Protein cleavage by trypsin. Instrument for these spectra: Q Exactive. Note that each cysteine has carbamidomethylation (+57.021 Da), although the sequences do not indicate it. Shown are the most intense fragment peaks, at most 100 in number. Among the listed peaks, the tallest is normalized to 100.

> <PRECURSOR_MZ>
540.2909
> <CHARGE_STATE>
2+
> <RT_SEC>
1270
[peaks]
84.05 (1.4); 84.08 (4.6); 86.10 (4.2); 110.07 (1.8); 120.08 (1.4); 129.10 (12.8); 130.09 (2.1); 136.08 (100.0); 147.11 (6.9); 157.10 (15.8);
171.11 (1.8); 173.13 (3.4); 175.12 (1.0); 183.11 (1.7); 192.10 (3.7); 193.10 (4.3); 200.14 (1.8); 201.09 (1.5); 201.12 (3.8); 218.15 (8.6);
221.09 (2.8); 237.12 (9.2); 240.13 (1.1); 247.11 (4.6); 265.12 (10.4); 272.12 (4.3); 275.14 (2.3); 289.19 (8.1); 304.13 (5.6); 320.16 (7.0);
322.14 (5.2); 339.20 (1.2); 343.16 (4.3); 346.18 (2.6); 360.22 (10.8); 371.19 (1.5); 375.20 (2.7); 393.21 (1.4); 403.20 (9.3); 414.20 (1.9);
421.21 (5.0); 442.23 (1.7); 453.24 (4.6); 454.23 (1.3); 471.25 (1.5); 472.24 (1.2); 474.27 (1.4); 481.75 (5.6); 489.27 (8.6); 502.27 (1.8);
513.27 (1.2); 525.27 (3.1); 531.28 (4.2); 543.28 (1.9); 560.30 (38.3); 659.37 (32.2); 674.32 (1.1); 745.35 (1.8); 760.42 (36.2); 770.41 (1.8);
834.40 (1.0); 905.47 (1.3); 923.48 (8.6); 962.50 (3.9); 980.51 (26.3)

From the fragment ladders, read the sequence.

The neutral mass of the precursor (m/z 540.2909, 2+) is 1078.567 Da.

In the y series, reading runs from the C-terminus and begins at water plus a proton (19.018):
y1 147.11: +128.09 = K
y2 218.15: +71.04 = A
y3 289.19: +71.04 = A
y4 360.22: +71.03 = A
y5 489.27: +129.05 = E
y6 560.30: +71.03 = A
y7 659.37: +99.07 = V
y8 760.42: +101.05 = T
y9 923.48: +163.06 = Y
y10 980.51: +57.03 = G
End of the y ladder to MH+: 99.06 = V

The b ions, taken from the N-terminus, build up from a proton (1.007):
b? 157.10: +156.09 = a gap (could be R, or G + V, in either order)
b? 320.16: +163.06 = Y
b? 421.21: +101.05 = T

The spectrum matches VGYTVAEAAAK, whose calculated mass is 1078.566 Da.

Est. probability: 0.99
Annotated peaks:
Y immonium	136.08
y6	560.30
y8	760.42
y7	659.37
y10	980.51
b2	157.10
a2	129.10
y4	360.22
int(YT)	265.12
b4-H2O	403.20
int(YT-CO)	237.12
y9	923.48
y2	218.15
y5	489.27
y3	289.19
b3	320.16
y1	147.11
y10-H2O(2+)	481.75
int(GYT-H2O)	304.13
int(GYT)	322.14
b4	421.21
y9-H2O(2+)	453.24
int(YT-H2O)	247.11
K-NH3 immonium	84.08
int(AEAA)	343.16
int(GY-CO)	193.10
int(AEA)	272.12
prec-H2O(2+)	531.28
y10-H2O	962.50
y2-NH3	201.12
int(GY)	221.09
y1-NH3	130.09
y6-NH3	543.28
y2-H2O	200.14
b5-H2O	502.27
int(VA)	171.11
int(VAEA)	371.19
y5-H2O	471.25
int(AE)	201.09
a4	393.21
E-H2O immonium	84.05
y9-H2O	905.47
y5-NH3	472.24